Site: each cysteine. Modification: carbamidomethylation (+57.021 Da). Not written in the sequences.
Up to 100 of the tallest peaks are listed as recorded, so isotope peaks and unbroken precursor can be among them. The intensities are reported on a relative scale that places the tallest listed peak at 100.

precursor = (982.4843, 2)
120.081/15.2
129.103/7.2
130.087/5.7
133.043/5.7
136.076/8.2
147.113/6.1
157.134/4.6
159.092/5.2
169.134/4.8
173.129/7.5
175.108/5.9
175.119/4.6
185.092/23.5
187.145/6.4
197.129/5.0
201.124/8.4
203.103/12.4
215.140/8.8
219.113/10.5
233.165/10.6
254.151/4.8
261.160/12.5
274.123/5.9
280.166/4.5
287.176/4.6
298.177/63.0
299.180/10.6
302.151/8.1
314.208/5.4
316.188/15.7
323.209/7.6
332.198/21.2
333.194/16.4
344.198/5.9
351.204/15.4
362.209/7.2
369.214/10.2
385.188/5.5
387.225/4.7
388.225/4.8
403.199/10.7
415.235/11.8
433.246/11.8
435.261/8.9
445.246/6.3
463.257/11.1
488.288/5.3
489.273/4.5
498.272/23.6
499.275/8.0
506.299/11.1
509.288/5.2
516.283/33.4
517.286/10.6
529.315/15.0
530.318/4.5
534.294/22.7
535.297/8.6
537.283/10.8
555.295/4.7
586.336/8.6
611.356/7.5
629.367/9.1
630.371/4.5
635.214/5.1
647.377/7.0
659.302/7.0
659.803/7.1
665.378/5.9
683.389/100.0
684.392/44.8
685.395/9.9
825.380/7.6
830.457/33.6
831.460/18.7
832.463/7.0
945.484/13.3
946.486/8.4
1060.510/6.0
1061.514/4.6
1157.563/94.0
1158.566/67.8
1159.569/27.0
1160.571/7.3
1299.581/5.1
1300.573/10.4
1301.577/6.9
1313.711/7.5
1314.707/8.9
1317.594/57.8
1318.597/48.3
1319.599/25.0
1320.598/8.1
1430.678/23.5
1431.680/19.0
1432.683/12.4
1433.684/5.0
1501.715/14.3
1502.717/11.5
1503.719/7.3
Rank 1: TTLFAICPDDFPGPVWK
Confidence: 0.99
Modifications: only the fixed ones; Theoretical neutral mass: 1962.9550 Da; Precursor mass error: -0.5 ppm; Backbone bonds with an ion: 14 of 16; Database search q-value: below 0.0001; Residues whose order the peaks leave open: P14-V15
Matched peaks: 120.08 (imm(F)), 129.10 (y1-H2O+), 130.09 (y1-NH3+), 133.04 (imm(C(cam))), 147.11 (y1+), 159.09 (imm(W)), 169.13 (PV-CO internal), 175.11 (a2+), 185.09 (b2-H2O+), 187.15 (TL-CO internal), 197.13 (PV internal), 203.10 (b2+), 215.14 (TL internal), 219.11 (FA internal), 233.17 (LF-CO internal), 254.15 (GPV internal), 261.16 (LF internal), 274.12 (IC internal), 298.18 (b3-H2O+), 299.18 (b3-H2O+ iso1), 302.15 (FPG internal), 316.19 (b3+), 332.20 (LFA internal), 333.19 (y2+), 344.20 (TLF-H2O internal), 351.20 (PGPV internal), 362.21 (TLF internal), 415.24 (y3-NH3+), 433.25 (TLFA internal), 435.26 (a4+), 445.25 (b4-H2O+), 463.26 (b4+), 506.30 (a5+), 516.28 (b5-H2O+), 517.29 (b5-H2O+ iso1), 529.32 (y4+), 530.32 (y4+ iso1), 534.29 (b5+), 535.30 (b5+ iso1), 537.28 (PGPVW internal), 586.34 (y5+), 629.37 (b6-H2O+), 630.37 (b6-H2O+ iso1), 647.38 (b6+), 659.30 (y11++), 659.80 (y11++ iso1), 683.39 (y6+), 684.39 (y6+ iso1), 685.40 (y6+ iso2), 830.46 (y7+), 831.46 (y7+ iso1), 832.46 (y7+ iso2), 945.48 (y8+), 946.49 (y8+ iso1), 1060.51 (y9+), 1061.51 (y9+ iso1), 1157.56 (y10+), 1158.57 (y10+ iso1), 1159.57 (y10+ iso2), 1160.57 (y10+ iso3), 1299.58 (y11-H2O+), 1300.57 (y11-NH3+), 1301.58 (y11-NH3+ iso1), 1317.59 (y11+), 1318.60 (y11+ iso1), 1319.60 (y11+ iso2), 1320.60 (y11+ iso3), 1430.68 (y12+), 1431.68 (y12+ iso1), 1432.68 (y12+ iso2), 1433.68 (y12+ iso3), 1501.72 (y13+), 1502.72 (y13+ iso1), 1503.72 (y13+ iso2)

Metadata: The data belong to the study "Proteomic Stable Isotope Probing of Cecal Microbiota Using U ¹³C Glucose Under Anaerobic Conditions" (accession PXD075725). Proteins extracted from anaerobic cultures, FASP trypsin digestion (30 kDa filters), desalted; 1 µg peptides on XSelect CSH C18 nanoLC, 90 min gradient, Orbitrap Fusion DDA, HCD MS2 at 30,000 resolution, 5 m/z isolation window. Experimental condition: organism: mouse cecal microbiota; treatment: 100% U-13C glucose labelling; medium: deoxygenated M9 medium with 0.3 g/L sodium thioglycolate; setting: anaerobic incubation. Peptides were generated by digestion with trypsin. Acquisition: HCD on Orbitrap Fusion Lumos.